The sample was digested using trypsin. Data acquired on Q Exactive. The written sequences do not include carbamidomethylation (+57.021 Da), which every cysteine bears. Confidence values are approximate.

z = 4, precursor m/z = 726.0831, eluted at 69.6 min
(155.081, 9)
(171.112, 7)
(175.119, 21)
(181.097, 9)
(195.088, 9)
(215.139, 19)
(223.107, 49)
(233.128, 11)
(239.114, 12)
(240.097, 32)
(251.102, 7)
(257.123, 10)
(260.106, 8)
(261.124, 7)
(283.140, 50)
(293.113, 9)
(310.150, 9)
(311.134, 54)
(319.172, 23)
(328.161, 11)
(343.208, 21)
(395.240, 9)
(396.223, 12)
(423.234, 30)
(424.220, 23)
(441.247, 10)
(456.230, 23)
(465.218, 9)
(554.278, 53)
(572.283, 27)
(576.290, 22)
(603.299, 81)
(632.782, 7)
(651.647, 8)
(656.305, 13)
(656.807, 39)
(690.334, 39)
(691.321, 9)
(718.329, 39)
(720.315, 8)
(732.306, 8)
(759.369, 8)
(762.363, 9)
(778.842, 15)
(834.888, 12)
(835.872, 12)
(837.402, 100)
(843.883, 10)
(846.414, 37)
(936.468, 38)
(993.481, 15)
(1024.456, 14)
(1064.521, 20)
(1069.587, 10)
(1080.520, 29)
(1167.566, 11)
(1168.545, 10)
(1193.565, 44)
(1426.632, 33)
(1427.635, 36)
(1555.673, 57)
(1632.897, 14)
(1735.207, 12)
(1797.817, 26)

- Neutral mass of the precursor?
  2900.303 Da = 4 × (m/z − 1.00728).

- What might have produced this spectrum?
  QQAIMPGQSYELEDGSSSFKDFHGSR
Confidence in the match: 99%

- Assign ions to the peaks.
  155.081 int(PG)
175.119 y1
195.088 int(HG)
223.107 int(SY-CO)
239.114 b2-H2O
240.097 b2-NH3
251.102 int(SY)
257.123 b2
283.140 int(PGQ)
293.113 int(YE)
310.150 b3-H2O
311.134 b3-NH3
319.172 y3
328.161 b3
423.234 b4-H2O
424.220 b4-NH3
441.247 b4
456.230 y4
554.278 b5-H2O
572.283 b5
603.299 y5
656.305 y12++
718.329 y6
834.888 y15++
837.402 b8-NH3
846.414 y7
993.481 y8
1024.456 y18++
1080.520 y9
1167.566 y10
1426.632 y13
1427.635 y13 M+1
1555.673 y14
1797.817 y16

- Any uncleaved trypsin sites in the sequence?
  The count is 1, after K20.